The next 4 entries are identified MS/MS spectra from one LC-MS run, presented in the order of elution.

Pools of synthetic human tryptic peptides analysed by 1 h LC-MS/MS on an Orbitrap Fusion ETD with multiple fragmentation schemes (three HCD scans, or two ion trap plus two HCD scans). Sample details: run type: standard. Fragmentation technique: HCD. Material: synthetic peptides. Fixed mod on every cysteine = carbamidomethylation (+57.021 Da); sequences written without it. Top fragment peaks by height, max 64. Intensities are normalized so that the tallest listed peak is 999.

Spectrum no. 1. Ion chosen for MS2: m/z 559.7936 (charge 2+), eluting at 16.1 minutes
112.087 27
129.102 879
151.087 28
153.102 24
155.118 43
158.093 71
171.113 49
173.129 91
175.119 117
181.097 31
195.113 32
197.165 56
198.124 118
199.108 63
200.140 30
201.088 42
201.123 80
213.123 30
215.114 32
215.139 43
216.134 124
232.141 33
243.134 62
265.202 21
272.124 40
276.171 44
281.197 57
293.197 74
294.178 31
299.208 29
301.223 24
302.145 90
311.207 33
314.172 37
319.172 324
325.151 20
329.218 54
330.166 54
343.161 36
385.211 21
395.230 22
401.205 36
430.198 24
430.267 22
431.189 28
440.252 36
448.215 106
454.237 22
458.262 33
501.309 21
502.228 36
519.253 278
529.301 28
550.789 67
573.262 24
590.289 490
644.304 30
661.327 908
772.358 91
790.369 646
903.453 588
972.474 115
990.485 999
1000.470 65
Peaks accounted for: 175.119 [y1 +R]; 232.141 [y2 +G]; 319.172 [y3 +S]; 448.215 [y4 +E]; 519.253 [y5 +A]; 590.289 [y6 +A]; 661.327 [y7 +A]; 790.369 [y8 +E]; 903.453 [y9 +L]; 990.485 [y10 +S]; 216.134 [b2 +KS]; 329.218 [b3 +L]; 458.262 [b4 +E]; 529.301 [b5 +A]; 158.093 [y1-NH3]; 215.114 [y2-NH3]; 302.145 [y3-NH3]; 431.189 [y4-NH3]; 502.228 [y5-NH3]; 573.262 [y6-NH3]; 644.304 [y7-NH3]; 772.358 [y8-H2O]; 972.474 [y10-H2O]; 198.124 [b2-H2O]; 199.108 [b2-NH3]; 311.207 [b3-H2O]; 440.252 [b4-H2O]; 301.223 [a3]; 430.267 [a4]; 550.789 [precursor-H2O++]; 173.129 [SL-CO internal]; 201.088 [EA internal]; 201.123 [SL internal]; 215.139 [LE-CO internal]; 243.134 [LE internal]; 272.124 [EAA internal]; 314.172 [LEA internal]; 330.166 [SLE internal]; 343.161 [EAAA internal]; 385.211 [LEAA internal]; 401.205 [SLEA internal]; 112.087 [immonium R-NH3]
Likeliest peptide: KSLEAAAESGR
Match probability: 99%

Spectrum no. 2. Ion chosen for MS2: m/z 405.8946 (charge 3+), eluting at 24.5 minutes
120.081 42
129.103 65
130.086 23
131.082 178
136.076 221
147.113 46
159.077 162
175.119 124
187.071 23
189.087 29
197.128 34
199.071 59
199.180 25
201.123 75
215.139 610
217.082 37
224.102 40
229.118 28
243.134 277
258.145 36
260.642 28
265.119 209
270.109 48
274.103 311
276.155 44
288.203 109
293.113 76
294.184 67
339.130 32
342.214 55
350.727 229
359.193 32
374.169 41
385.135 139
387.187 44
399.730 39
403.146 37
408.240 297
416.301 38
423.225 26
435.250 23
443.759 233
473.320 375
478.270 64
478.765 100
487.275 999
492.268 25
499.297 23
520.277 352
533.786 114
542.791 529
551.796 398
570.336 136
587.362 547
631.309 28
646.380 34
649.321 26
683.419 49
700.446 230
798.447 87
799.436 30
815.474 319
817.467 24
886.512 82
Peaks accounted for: 175.119 [y1 +R]; 288.203 [y2 +L]; 416.301 [y3 +K]; 473.320 [y4 +G]; 587.362 [y5 +N]; 294.184 [y5++]; 700.446 [y6 +L]; 350.727 [y6++]; 815.474 [y7 +D]; 408.240 [y7++]; 886.512 [y8 +A]; 443.759 [y8++]; 487.275 [y9++ +S]; 551.796 [y10++ +E]; 243.134 [b2 +IE]; 570.336 [y5-NH3]; 683.419 [y6-NH3]; 342.214 [y6-NH3++]; 798.447 [y7-NH3]; 399.730 [y7-NH3++]; 435.250 [y8-NH3++]; 478.270 [y9-H2O++]; 478.765 [y9-NH3++]; 542.791 [y10-H2O++]; 215.139 [a2]; 131.082 [SA-CO internal]; 159.077 [SA internal]; 187.071 [AD internal]; 189.087 [ES-CO internal]; 199.071 [ES-H2O internal]; 201.123 [DL-CO internal]; 217.082 [ES internal]; 229.118 [DL internal]; 274.103 [SAD internal]; 387.187 [SADL internal]; 403.146 [ESAD internal]
Likeliest peptide: IESADLNGKLR
Match probability: 99%

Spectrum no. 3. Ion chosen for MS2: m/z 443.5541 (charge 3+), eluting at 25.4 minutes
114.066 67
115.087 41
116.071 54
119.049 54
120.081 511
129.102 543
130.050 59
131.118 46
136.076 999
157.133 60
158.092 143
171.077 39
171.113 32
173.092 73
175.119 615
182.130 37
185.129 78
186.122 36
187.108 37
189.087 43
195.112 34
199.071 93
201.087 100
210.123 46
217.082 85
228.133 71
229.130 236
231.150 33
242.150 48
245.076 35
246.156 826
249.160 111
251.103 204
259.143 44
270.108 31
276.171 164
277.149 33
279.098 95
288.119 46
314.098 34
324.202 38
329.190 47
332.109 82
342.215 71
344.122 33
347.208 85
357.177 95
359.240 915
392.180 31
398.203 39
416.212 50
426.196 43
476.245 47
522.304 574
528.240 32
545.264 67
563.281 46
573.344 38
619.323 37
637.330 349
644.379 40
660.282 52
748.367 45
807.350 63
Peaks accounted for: 175.119 [y1 +R]; 246.156 [y2 +A]; 359.240 [y3 +L]; 522.304 [y4 +Y]; 637.330 [y5 +D]; 276.171 [b2 +FK]; 347.208 [b3 +A]; 476.245 [b4 +E]; 563.281 [b5 +S]; 807.350 [b7 +ED]; 158.092 [y1-NH3]; 229.130 [y2-NH3]; 342.215 [y3-NH3]; 619.323 [y5-H2O]; 748.367 [y6-H2O]; 259.143 [b2-NH3]; 157.133 [LA-CO internal]; 173.092 [AE-CO internal]; 185.129 [LA internal]; 189.087 [ES-CO internal]; 199.071 [ES-H2O internal]; 201.087 [AE internal]; 217.082 [ES internal]; 245.076 [ED internal]; 251.103 [DY-CO internal]; 270.108 [AES-H2O internal]; 279.098 [DY internal]; 288.119 [AES internal]; 314.098 [SED-H2O internal]; 332.109 [SED internal]; 392.180 [DYL internal]; 416.212 [KAES internal]; 120.081 [immonium F]; 136.076 [immonium Y]
Likeliest peptide: FKAESEDYLAR
Match probability: 98%

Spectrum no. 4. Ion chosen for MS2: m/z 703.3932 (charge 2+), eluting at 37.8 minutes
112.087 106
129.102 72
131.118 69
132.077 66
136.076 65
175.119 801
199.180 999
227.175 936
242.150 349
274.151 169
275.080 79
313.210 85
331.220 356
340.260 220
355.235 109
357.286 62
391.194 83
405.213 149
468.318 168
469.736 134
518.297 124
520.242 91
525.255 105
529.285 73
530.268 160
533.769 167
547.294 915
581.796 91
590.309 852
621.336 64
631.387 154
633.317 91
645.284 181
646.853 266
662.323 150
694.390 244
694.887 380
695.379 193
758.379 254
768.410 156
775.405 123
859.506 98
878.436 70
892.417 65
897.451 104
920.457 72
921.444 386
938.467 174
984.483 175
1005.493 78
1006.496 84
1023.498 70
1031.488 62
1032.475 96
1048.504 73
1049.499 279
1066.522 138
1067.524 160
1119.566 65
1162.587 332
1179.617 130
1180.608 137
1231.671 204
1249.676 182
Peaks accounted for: 175.119 [y1 +R]; 331.220 [y2 +R]; 547.294 [y4 +SE]; 662.323 [y5 +D]; 775.405 [y6 +L]; 938.467 [y7 +Y]; 469.736 [y7++]; 1066.522 [y8 +Q]; 533.769 [y8++]; 1179.617 [y9 +L]; 590.309 [y9++]; 646.853 [y10++ +I]; 227.175 [b2 +LI]; 340.260 [b3 +L]; 468.318 [b4 +Q]; 631.387 [b5 +Y]; 1231.671 [b10]; 313.210 [y2-H2O]; 529.285 [y4-H2O]; 530.268 [y4-NH3]; 758.379 [y6-NH3]; 920.457 [y7-H2O]; 921.444 [y7-NH3]; 1049.499 [y8-NH3]; 525.255 [y8-NH3++]; 1162.587 [y9-NH3]; 581.796 [y9-NH3++]; 199.180 [a2]; 694.390 [precursor-H2O++]; 694.887 [precursor-NH3++]; 242.150 [LQ internal]; 355.235 [ILQ internal]; 405.213 [LQY internal]; 518.297 [ILQY internal]; 520.242 [QYLD internal]; 112.087 [immonium R-NH3]; 136.076 [immonium Y]; 1067.524 [y8 isotope]
Likeliest peptide: LILQYLDSERR
Match probability: 99%